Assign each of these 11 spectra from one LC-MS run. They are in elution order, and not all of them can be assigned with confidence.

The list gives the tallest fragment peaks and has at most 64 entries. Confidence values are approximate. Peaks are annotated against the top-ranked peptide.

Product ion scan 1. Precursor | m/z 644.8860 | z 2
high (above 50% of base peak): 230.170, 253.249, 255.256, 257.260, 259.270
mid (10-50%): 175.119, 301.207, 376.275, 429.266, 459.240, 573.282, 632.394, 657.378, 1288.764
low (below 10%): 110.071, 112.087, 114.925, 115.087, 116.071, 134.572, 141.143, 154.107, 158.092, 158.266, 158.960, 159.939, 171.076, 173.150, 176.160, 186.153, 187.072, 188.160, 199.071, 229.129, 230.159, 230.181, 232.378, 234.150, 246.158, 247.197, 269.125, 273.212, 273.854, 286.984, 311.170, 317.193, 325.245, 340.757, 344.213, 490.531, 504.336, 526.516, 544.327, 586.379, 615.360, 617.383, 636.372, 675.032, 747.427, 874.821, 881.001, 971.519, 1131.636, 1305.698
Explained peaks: 376.275 (y1 +K(tmt)); 504.336 (y2 +Q); 632.394 (y3 +Q); 747.427 (y4 +D); 301.207 (b1 +(tmt)-A); 429.266 (b2 +Q); 657.378 (b4 +LD); 615.360 (y3-NH3); 273.212 (a1); 636.372 (prec-NH3^2+); 1288.764 (prec); 230.170 (whole tag)
Interpretation: (tmt)-AQLDQQK(tmt) - 0.85; alternatively something unlisted - 0.15
Protein's organism: Pisum sativum; Stretches of unproven order: none

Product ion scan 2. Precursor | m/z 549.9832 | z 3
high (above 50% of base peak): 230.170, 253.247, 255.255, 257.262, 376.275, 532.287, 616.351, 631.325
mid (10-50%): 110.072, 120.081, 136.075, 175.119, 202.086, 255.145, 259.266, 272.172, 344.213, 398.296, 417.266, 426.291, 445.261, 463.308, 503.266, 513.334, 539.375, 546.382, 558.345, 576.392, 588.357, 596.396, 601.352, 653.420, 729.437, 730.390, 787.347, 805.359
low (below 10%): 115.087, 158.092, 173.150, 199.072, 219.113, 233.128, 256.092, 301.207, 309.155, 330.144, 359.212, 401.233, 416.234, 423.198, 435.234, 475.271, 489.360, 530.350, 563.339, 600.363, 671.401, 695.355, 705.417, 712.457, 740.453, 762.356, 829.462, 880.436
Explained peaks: 376.275 (y1 +K(tmt)); 463.308 (y2 +S); 576.392 (y3 +L); 344.213 (b1 +(tmt)-N); 445.261 (b2 +T); 631.325 (b4 +AD); 730.390 (b5 +V); 829.462 (b6 +V); 401.233 (y5-H2O^2+); 417.266 (a2); 230.170 (whole tag)
Interpretation: (tmt)-NTADVVNELSK(tmt) - 0.95
Stretches of unproven order: A3-D4, N7-E8

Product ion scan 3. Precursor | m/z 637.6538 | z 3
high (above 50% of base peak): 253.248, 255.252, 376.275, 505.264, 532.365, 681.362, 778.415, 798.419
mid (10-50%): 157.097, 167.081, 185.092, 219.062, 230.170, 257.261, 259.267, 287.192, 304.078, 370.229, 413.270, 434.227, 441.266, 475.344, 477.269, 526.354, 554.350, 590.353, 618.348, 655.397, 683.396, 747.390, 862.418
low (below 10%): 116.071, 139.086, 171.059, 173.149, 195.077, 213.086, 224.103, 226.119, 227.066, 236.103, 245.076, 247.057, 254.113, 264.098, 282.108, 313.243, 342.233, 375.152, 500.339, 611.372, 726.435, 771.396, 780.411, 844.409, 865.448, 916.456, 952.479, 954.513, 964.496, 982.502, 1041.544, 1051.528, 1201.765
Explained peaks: 376.275 (y1 +K[+229.1629]); 475.344 (y2 +V); 532.365 (y3 +G); 681.362 (y4 +C[+45.9877]); 778.415 (y5 +P); 865.448 (y6 +S); 952.479 (y7 +S); 287.192 (b1 +[+229.1629]-G); 434.227 (b2 +M[+15.9949]); 505.264 (b3 +A); 618.348 (b4 +I); 747.390 (b5 +E); 862.418 (b6 +D); 370.229 (b2-CH4SO); 441.266 (b3-CH4SO); 554.350 (b4-CH4SO); 683.396 (b5-CH4SO); 798.419 (b6-CH4SO); 844.409 (b6-H2O); 982.502 (b8-CH4SO); 477.269 (a3); 590.353 (a4); 157.097 (GV internal); 167.081 (PS-H2O internal); 185.092 (PS internal); 213.086 (DP internal); 219.062 (PC[+45.9877]-CO internal); 227.066 (ED-H2O internal); 245.076 (ED internal); 247.057 (PC[+45.9877] internal); 304.078 (PC[+45.9877]G internal); 230.170 (whole tag)
Interpretation: [+229.1629]-GM[+15.9949]AIEDPSSPC[+45.9877]GVK[+229.1629] - 0.90

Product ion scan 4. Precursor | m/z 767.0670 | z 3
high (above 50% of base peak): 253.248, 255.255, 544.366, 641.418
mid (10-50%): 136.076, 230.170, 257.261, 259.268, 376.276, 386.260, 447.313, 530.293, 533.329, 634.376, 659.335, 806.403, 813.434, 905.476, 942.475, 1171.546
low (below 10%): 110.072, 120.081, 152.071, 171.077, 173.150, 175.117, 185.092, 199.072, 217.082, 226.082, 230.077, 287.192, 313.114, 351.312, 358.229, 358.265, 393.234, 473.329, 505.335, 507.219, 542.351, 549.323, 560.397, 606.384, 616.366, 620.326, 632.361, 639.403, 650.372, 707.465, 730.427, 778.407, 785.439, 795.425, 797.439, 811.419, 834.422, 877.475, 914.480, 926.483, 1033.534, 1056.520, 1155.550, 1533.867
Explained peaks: none made
Interpretation: unidentified

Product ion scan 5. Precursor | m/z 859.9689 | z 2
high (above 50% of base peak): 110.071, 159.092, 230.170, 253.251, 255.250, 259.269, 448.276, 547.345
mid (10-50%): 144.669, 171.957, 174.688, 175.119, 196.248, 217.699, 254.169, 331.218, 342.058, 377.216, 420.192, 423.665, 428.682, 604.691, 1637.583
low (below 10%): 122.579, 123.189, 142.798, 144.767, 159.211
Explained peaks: none made
Interpretation: no confident match

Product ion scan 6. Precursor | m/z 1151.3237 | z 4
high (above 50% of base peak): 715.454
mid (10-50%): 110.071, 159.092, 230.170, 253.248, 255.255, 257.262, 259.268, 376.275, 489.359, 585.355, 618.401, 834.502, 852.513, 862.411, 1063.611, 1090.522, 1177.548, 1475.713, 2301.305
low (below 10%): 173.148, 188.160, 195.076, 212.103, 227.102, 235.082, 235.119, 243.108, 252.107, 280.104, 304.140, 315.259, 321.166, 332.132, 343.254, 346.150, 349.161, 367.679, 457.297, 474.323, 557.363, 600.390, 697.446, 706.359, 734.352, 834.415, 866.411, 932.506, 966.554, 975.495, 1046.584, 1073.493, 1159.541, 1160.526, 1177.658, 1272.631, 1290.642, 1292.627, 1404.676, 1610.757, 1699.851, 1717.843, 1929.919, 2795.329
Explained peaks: 376.275 (y1 +K[+229.1629]); 489.359 (y2 +L); 618.401 (y3 +E); 715.454 (y4 +P); 852.513 (y5 +H); 966.554 (y6 +N); 1063.611 (y7 +P); 1177.658 (y8 +N); 343.254 (b1 +[+229.1629]-L); 457.297 (b2 +N); 585.355 (b3 +Q); 734.352 (b4 +C[+45.9877]); 862.411 (b5 +Q); 975.495 (b6 +L); 1090.522 (b7 +D); 1177.548 (b8 +S); 1290.642 (b9 +I); 1404.676 (b10 +N); 1475.713 (b11 +A); 1717.843 (b13 +LE); 1929.919 (b15 +PD); 2795.329 (b23); 600.390 (y3-H2O); 697.446 (y4-H2O); 834.502 (y5-H2O); 1046.584 (y7-NH3); 1073.493 (b7-NH3); 1159.541 (b8-H2O); 1160.526 (b8-NH3); 1272.631 (b9-H2O); 315.259 (a1); 557.363 (a3); 706.359 (a4); 834.415 (a5); 212.103 (NP internal); 227.102 (EP internal); 235.119 (HP internal); 243.108 (NQ internal); 252.107 (NH internal); 349.161 (PNH internal); 110.071 (immonium H); 159.092 (immonium W); 230.170 (whole tag)
Interpretation: [+229.1629]-LNQC[+45.9877]QLDSINALEPDHRVESEAGLTETWNPNHPELK[+229.1629] - 0.90

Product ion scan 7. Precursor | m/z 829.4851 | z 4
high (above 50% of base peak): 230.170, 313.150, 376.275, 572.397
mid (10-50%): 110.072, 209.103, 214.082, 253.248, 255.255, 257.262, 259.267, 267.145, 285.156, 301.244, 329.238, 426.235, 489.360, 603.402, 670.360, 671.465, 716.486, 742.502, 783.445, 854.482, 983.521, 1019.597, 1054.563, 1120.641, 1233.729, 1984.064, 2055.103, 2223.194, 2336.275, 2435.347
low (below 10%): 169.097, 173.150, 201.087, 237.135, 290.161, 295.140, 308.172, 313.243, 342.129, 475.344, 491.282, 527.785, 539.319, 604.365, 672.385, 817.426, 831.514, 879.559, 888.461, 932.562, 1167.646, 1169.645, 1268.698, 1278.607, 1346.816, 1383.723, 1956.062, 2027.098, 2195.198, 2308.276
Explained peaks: none made
Interpretation: unassigned
Part of the spectrum fits: (tmt)-VPEDLAEAITDNK(tmt)EAPAIVHAVPVK(tmt) [z=4] - 376.275 (y1); 475.344 (y2); 572.397 (y3); 670.360 (b4); 671.465 (y4); 742.502 (y5); 783.445 (b5); 854.482 (b6); 879.559 (y6); 983.521 (b7); 1054.563 (b8); 1167.646 (b9); 1268.698 (b10); 1383.723 (b11); 1984.064 (b14); 2055.103 (b15); 2223.194 (b17); 2336.275 (b18); 2435.347 (b19)

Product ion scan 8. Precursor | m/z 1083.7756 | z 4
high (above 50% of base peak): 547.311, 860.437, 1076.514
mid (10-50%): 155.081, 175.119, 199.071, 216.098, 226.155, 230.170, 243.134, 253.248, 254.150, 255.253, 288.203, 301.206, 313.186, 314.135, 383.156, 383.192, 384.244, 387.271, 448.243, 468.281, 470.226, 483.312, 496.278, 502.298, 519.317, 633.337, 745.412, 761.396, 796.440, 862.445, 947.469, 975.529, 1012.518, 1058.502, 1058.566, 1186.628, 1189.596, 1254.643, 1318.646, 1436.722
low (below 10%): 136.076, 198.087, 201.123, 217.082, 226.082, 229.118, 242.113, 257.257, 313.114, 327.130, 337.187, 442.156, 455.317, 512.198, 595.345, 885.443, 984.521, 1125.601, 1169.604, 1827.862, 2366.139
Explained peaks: 175.119 (y1 +R); 288.203 (y2 +L); 387.271 (y3 +V); 502.298 (y4 +D); 633.337 (y5 +M); 761.396 (y6 +Q); 862.445 (y7 +T); 975.529 (y8 +L); 301.206 (b1 +(tmt)-A); 448.243 (b2 +M(ox)); 547.311 (b3 +V); 745.412 (b5 +PT); 860.437 (b6 +D); 947.469 (b7 +S); 1076.514 (b8 +E); 1189.596 (b9 +I); 1318.646 (b10 +E); 1058.566 (y9-CH4SO); 1186.628 (y10-CH4SO); 1436.722 (y12-CH4SO); 384.244 (b2-CH4SO); 483.312 (b3-CH4SO); 796.440 (b6-CH4SO); 1012.518 (b8-CH4SO); 1058.502 (b8-H2O); 1125.601 (b9-CH4SO); 1254.643 (b10-CH4SO); 519.317 (a3); 155.081 (PG internal); 198.087 (NT-H2O internal); 199.071 (TD-H2O internal); 201.123 (IS internal); 216.098 (NT internal); 217.082 (TD internal); 229.118 (VE internal); 242.113 (SPG internal); 243.134 (EI internal); 254.150 (PGV internal); 314.135 (PTD internal); 383.192 (PGVE internal); 496.278 (PGVEL internal); 595.345 (PGVELV internal); 136.076 (immonium Y); 230.170 (whole tag)
Interpretation: (tmt)-AM(ox)VPTDSEIENTNISPGVELVESSSSYQM(ox)LTQMDVLR - 0.90
Protein's organism: Pisum sativum; Stretches of unproven order: P4-T5, N11-M29

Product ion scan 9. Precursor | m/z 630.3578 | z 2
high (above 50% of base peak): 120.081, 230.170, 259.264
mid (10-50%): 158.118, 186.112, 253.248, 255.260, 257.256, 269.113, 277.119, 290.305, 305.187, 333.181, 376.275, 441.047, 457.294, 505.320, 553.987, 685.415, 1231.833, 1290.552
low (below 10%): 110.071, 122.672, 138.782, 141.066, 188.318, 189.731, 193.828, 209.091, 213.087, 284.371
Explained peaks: none made
Interpretation: no peptide assigned

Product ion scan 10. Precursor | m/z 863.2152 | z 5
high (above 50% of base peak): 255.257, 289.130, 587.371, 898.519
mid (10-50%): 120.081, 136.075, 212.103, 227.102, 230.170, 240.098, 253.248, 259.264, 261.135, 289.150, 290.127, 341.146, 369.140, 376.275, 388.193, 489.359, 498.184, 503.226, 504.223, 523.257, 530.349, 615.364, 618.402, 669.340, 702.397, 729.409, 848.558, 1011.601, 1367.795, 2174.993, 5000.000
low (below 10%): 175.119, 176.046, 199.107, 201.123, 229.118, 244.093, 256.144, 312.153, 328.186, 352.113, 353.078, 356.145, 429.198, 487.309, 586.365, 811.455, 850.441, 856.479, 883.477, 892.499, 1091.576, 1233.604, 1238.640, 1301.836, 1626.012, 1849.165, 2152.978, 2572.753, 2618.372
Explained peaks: none made
Interpretation: none found

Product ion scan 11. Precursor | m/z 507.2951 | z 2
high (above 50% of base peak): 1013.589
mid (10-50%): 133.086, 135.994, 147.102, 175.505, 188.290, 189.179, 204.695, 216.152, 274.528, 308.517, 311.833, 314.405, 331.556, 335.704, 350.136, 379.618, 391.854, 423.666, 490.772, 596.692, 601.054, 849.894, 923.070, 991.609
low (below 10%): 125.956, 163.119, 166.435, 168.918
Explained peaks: none made
Interpretation: unknown

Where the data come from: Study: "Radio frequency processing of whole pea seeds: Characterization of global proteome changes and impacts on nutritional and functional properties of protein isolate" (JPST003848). Derived from Lathyrus oleraceus subsp. oleraceus. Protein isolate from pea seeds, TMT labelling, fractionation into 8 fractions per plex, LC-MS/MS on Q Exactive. Experimental condition: material: seed protein isolate. Protein digestion was performed with trypsin. Acquisition was done on Q Exactive.